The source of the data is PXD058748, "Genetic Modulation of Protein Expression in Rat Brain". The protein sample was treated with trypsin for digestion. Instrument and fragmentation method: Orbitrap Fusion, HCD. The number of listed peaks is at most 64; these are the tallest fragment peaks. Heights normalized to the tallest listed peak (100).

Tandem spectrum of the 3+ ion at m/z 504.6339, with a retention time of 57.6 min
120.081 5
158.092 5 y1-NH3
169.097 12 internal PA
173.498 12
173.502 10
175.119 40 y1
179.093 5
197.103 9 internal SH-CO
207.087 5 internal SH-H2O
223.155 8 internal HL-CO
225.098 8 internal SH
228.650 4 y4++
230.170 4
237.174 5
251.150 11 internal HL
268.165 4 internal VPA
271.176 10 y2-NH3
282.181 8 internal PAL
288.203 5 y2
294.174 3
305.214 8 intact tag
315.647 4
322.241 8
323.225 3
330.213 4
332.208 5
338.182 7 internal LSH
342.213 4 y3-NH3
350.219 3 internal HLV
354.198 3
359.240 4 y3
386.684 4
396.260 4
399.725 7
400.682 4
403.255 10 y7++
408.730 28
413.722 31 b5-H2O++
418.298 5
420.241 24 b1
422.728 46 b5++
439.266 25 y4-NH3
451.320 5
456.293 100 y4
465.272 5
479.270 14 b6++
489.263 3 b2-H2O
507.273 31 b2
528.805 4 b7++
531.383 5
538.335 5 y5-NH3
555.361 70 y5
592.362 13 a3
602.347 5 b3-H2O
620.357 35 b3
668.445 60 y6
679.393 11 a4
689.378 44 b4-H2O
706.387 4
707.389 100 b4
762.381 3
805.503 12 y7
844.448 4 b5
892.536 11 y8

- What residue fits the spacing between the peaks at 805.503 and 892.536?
  The spacing comes out at 87.033. That corresponds to serine (S), residue mass 87.032.

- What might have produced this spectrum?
  1. [+304.2071]-DSLSHLVPALR (99%)